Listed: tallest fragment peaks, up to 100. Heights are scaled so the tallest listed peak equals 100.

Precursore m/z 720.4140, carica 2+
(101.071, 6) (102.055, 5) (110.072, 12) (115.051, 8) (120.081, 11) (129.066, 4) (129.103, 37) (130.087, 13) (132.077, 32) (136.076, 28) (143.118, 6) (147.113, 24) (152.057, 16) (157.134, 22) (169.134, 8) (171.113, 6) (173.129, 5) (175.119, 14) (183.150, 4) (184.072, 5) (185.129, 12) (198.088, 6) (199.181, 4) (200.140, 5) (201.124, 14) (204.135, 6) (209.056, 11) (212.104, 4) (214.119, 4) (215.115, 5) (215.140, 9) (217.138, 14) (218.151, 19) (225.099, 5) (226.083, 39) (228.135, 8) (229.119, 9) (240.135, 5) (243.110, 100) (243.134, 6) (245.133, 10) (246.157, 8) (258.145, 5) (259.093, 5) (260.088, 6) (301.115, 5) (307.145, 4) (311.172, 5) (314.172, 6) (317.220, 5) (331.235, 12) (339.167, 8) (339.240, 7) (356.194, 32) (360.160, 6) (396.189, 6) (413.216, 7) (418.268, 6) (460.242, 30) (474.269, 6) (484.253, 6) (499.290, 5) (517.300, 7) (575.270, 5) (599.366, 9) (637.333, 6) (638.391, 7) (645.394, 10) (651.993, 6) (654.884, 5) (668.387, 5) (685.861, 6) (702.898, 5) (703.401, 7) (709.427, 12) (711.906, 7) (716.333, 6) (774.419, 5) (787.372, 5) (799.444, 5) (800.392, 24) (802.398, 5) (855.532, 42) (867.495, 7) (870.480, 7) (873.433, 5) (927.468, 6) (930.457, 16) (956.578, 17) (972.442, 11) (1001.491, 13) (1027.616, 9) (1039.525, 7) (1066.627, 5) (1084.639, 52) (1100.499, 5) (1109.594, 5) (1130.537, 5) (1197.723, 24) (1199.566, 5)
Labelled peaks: 147.113 (y1); 218.151 (y2); 331.235 (y3); 517.300 (y5); 645.394 (y6); 855.532 (y8); 956.578 (y9); 1027.616 (y10); 1084.639 (y11); 1197.723 (y12); 599.366 (y12^2); 243.110 (b2); 356.194 (b3); 413.216 (b4); 484.253 (b5); 1109.594 (b11); 129.103 (y1-H2O); 130.087 (y1-NH3); 200.140 (y2-H2O); 201.124 (y2-NH3); 499.290 (y5-H2O); 1066.627 (y11-H2O); 654.884 (y13-NH3^2); 225.099 (b2-H2O); 226.083 (b2-NH3); 339.167 (b3-NH3); 396.189 (b4-NH3); 215.115 (a2); 711.906 (parent-NH3^2); 129.066 (internal GA); 143.118 (internal LG-CO); 157.134 (internal LA-CO); 171.113 (internal LG); 185.129 (internal LA); 229.119 (internal DL); 339.240 (internal PIK); 638.391 (internal PIKADL); 101.071 (imm Q)
Peptide: NQLGATPIKADLAK
ID confidence: very strong
Close rivals: nothing close
Mods: none | Theoretical neutral mass: 1438.8144 Da | Error: -0.6 ppm | Matched intensity: 54% | Cleavages seen: 10 of 13 | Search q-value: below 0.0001 | Precursor neutral mass: 1438.813 Da | Residues the ladder does not order: N1-Q2, P7-I8, A10-D11

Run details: Proteomic stable isotope probing was used to identify active members of mouse cecal microbiota that assimilate carbon from glucose. Cecal microbiota were incubated anaerobically in deoxygenated M9 medium with 100% U-13C glucose, and proteins were analysed by metaproteomics to measure 13C incorporation. The sample: organism: mouse cecal microbiota; treatment: 100% U-13C glucose labelling; medium: deoxygenated M9 medium with 0.3 g/L sodium thioglycolate; setting: anaerobic incubation. Digested with trypsin. For these measurements the instrument was Orbitrap Fusion Lumos and fragmentation was done by HCD.